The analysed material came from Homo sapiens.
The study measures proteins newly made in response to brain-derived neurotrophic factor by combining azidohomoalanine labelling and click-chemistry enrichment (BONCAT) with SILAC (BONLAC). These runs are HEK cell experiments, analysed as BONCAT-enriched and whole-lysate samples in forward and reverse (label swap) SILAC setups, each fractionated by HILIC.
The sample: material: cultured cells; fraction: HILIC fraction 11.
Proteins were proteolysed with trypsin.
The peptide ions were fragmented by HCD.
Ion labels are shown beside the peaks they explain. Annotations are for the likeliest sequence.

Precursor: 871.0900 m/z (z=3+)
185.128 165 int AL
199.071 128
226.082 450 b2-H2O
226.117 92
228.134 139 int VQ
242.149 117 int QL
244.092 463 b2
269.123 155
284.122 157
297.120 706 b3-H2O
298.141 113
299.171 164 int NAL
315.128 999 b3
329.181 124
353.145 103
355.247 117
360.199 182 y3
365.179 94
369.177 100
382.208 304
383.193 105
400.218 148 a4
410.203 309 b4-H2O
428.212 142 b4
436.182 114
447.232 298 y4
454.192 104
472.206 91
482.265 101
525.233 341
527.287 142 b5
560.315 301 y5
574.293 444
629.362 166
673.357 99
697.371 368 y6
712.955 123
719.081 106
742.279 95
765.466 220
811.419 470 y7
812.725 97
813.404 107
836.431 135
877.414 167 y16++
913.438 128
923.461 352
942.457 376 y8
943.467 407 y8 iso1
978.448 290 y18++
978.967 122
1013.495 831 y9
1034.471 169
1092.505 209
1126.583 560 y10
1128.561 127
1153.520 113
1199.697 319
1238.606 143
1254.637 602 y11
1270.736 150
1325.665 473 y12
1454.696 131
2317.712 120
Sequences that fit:
  ENALVQMADANQAQLAMNHLSGQR isolated at M+1: 35%
  ENALVQMADANQ[Deamidated]AQLAMNHLSGQR: 20%
  ENALVQMADAN[Deamidated]QAQLAMNHLSGQR: 20%
  ENALVQ[Deamidated]MADANQAQLAMNHLSGQR: 10%
Source protein: Polypyrimidine tract-binding protein 3 (PTBP3, O95758); Location: 396-419; Neutral mass: 2610.248 Da (M+1 peak)